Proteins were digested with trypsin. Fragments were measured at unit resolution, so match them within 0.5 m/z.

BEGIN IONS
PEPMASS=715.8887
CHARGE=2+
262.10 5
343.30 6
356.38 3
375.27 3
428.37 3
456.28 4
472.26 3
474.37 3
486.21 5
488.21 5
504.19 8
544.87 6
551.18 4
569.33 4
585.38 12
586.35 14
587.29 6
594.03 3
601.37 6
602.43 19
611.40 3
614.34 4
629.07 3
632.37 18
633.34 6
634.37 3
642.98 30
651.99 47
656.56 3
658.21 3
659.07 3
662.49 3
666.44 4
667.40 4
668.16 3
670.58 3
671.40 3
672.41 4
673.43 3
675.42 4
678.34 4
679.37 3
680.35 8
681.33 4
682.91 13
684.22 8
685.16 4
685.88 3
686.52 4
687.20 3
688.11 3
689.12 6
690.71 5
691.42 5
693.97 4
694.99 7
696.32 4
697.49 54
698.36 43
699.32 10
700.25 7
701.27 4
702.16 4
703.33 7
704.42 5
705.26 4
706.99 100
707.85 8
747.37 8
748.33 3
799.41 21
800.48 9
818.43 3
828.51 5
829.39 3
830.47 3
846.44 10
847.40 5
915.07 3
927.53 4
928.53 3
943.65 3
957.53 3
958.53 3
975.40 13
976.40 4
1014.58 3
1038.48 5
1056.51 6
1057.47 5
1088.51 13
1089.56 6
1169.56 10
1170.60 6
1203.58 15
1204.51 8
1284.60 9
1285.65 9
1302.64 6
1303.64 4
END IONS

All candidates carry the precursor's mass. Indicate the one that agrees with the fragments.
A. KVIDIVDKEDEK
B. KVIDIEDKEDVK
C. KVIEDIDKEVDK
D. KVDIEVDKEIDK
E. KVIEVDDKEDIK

Candidate D. Match counts for b and y ions: 11 for A, 11 for B, 11 for C, 24 for D and 16 for E.

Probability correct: 99%
Annotated peaks: 706.99 [precursor-18^2+], 651.99 [y11^2+], 642.98 [b11^2+ or y11-18^2+], 799.41 [b7], 602.43 [y10^2+], 632.37 [y5], 1203.58 [y10], 975.40 [y8], 1088.51 [y9], 585.38 [b5], 846.44 [y7], 1169.56 [b10], 1284.60 [b11], 800.48 [b7 iso1], 1204.51 [y10 iso1], 747.37 [y6], 504.19 [y4], 1302.64 [y11], 1170.60 [b10 iso1], 1089.56 [y9 iso1], 1056.51 [b9], 633.34 [y5 iso1], 486.21 [y4-18], 1038.48 [b9-18], 262.10 [y2], 847.40 [y7 iso1], 1057.47 [b9 iso1], 456.28 [b4], 666.44 [b6-18], 976.40 [y8 iso1], 1303.64 [y11 iso1], 614.34 [y5-18], 927.53 [b8], 375.27 [y3], 957.53 [y8-18], 748.33 [y6 iso1], 928.53 [b8 iso1]